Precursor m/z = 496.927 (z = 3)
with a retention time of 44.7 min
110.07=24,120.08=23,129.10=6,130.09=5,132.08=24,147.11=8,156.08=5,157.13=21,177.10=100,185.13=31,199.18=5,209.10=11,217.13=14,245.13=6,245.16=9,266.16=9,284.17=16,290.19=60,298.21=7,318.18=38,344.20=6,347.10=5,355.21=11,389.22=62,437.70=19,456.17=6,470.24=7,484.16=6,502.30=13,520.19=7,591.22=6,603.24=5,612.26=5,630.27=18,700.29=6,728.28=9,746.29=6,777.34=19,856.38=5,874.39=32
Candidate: (cam)-FLALLPFC(cam)DAHK
How sure: 0.75
Other contenders: none of these (0.25)
Measured neutral mass: 1487.759 Da
Explained peaks: 147.11 [y1+]; 284.17 [y2+]; 355.21 [y3+]; 470.24 [y4+]; 630.27 [y5+]; 777.34 [y6+]; 874.39 [y7+]; 437.70 [y7++]; 318.18 [b2+]; 389.22 [b3+]; 502.30 [b4+]; 129.10 [y1-H2O+]; 130.09 [y1-NH3+]; 266.16 [y2-H2O+]; 612.26 [y5-H2O+]; 856.38 [y7-H2O+]; 177.10 [a1+]; 290.19 [a2+]; 157.13 [int LA-CO]; 185.13 [int LA]; 209.10 [int AH]; 217.13 [int PF-CO]; 245.13 [int PF]; 298.21 [int LAL]; 347.10 [int C(cam)DA]; 484.16 [int C(cam)DAH]; 520.19 [int PFC(cam)D]; 591.22 [int PFC(cam)DA]; 728.28 [int PFC(cam)DAH]; 110.07 [imm H]; 120.08 [imm F]

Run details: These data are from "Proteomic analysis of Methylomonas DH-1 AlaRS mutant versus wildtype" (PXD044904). The biological material was derived from Methylomonas sp. The study asks why a single-point mutation (L219M) in alanyl-tRNA synthetase raises lactate tolerance in the methanotroph Methylomonas sp. DH-1. Whole-cell proteomes of strains carrying wild-type AlaRS or AlaRS L219M were compared under normal growth and lactate stress. Sample conditions: strain: DH-1; material: cells; medium: nitrate mineral salts medium with 20% methane. The proteins underwent trypsin digestion. Fragmentation was carried out by HCD, with Q Exactive Plus as the instrument.